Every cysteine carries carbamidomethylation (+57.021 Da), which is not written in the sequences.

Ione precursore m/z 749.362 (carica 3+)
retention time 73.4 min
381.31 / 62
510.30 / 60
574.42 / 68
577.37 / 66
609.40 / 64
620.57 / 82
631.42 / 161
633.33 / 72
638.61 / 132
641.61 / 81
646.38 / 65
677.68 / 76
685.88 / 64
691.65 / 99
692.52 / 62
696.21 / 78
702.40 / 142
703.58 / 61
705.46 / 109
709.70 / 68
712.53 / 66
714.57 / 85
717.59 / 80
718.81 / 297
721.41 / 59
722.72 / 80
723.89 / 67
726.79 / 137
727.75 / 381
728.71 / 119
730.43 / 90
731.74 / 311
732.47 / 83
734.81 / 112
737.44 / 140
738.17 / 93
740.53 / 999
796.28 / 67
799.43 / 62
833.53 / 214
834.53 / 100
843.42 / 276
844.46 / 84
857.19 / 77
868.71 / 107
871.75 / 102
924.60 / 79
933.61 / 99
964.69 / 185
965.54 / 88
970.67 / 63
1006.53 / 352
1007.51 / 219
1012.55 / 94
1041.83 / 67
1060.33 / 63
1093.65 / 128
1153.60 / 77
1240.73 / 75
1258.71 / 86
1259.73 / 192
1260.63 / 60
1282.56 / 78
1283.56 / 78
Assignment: KEGNDISIITYGAM(+15.99)VQESM(+15.99)K - 90%
Mods: oxidation on M14 and oxidation on M19
Formula: C94H156N24O35S2
Calculated monoisotopic mass: 2245.0606 Da
Matched intensity: 8%
Stretches of unproven order: K1-I9, T10-Y11, A13-M14, V15-Q16, S18-K20
Marked peaks:
y3: 381.31
y4: 510.30
b12^2+: 646.38
y6: 737.44
b17-18^2+: 924.60
b17^2+: 933.61
b9: 970.67
y9: 1012.55

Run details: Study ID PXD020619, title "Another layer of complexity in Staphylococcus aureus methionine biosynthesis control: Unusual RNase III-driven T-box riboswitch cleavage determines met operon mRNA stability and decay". The biological material was derived from Staphylococcus aureus subsp. aureus str. Newman. Experimental condition: strain: Newman; material: cells; medium: chemically defined medium without methionine; treatment: methionine addition after methionine deprivation; dose: 10 mM methionine; time: 60 min after methionine addition; method: Orbitrap Elite, label-free. Proteins were digested with trypsin. These are CID spectra. Low-resolution MS/MS; allow 0.5 m/z on fragment masses.